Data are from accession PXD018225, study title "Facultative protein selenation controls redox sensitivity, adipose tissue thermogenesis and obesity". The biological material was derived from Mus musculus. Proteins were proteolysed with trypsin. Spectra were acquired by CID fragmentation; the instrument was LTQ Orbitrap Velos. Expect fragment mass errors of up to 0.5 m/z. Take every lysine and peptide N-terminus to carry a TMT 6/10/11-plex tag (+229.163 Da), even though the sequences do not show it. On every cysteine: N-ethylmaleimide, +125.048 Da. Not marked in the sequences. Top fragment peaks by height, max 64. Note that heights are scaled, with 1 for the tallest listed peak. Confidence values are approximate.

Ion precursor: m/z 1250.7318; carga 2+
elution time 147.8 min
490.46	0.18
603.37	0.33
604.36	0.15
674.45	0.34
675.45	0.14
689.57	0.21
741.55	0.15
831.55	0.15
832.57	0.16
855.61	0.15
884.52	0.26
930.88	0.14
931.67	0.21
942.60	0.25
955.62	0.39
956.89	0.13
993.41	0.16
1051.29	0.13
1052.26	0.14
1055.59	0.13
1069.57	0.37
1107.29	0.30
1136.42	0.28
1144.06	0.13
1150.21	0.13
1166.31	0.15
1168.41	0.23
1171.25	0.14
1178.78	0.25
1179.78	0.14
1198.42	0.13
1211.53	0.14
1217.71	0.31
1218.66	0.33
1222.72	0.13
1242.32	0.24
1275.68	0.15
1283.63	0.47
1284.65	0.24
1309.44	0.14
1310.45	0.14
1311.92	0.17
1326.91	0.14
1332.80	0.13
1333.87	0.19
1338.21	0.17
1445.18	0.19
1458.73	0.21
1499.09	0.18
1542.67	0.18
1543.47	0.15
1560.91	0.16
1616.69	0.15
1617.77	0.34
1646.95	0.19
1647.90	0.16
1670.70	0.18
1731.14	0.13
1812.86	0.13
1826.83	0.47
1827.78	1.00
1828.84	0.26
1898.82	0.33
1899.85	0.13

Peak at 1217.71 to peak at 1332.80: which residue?
gap=115.09; residue=aspartate (D); residue mass=115.03

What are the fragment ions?
- 689.57: y4
- 831.55: y6 +AA
- 1217.71: y10
- 1332.80: y11 +D
- 1646.95: y15
- 1051.29: y18 2+ +CLL
- 741.55: b4
- 1055.59: b8
- 1168.41: b9 +L
- 1283.63: b10 +D
- 1898.82: b17
- 1284.65: b10 iso1
- 1647.90: y15 iso1
- 1899.85: b17 iso1

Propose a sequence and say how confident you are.
IGCLLSGGLDSSLVAASLLK 0.99

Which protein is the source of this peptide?
Asparagine synthetase [glutamine-hydrolyzing] (Asns, Q61024), residues 253 to 272.

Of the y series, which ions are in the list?
y4, y6, y10, y11, y15 and y18.

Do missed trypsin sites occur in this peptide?
Count: 0.

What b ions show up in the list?
b4, b8, b9, b10 and b17.